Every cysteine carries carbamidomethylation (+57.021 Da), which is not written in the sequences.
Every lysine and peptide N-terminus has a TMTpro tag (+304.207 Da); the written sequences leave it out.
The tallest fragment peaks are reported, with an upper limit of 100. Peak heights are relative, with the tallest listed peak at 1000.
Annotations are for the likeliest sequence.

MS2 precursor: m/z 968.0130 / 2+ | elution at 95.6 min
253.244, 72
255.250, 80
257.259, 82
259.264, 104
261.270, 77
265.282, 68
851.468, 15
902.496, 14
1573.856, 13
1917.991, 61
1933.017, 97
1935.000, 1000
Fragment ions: 851.468 (b12^2), 1573.856 (b11)
Best match: RWESVPVSQSLQTN
Match confidence: 60%
Precursor neutral mass: 1934.011 Da

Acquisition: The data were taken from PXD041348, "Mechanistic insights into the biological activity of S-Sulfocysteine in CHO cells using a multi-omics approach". Sample from Cricetulus griseus. Recorded for this sample: run type: fraction series; strain: CHO-K1 GS; material: cells; extract: tryptic peptides, high pH reversed-phase fraction; fraction: fraction 3. The digesting enzyme was trypsin. Mass spectrometer: timsTOF Pro.